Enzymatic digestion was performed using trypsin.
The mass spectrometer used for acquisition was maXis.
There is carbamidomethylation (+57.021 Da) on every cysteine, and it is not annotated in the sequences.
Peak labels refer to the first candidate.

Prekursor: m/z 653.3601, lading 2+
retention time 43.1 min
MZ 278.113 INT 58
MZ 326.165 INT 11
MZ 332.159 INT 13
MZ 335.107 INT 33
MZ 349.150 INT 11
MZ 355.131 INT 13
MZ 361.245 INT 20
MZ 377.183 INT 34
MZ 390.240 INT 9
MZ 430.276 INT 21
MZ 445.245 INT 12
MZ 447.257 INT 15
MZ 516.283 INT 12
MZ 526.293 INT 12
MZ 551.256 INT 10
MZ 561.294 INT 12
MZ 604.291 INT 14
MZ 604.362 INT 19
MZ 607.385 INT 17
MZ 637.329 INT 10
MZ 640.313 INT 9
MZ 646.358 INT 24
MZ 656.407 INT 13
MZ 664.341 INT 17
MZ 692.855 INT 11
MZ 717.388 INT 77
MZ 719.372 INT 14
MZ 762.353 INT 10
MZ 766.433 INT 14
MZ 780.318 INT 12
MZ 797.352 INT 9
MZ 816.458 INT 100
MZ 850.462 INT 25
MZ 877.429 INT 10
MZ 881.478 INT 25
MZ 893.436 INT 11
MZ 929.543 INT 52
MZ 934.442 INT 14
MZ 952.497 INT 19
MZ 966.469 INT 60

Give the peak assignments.
430.28 y4; 646.36 y6; 717.39 y7; 816.46 y8; 929.54 y9; 278.11 b2; 377.18 b3

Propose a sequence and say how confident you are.
1. YNVLVATDVVGR, probability 99%

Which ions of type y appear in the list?
y4, y6, y7, y8 and y9.

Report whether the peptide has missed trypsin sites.
No missed cleavages.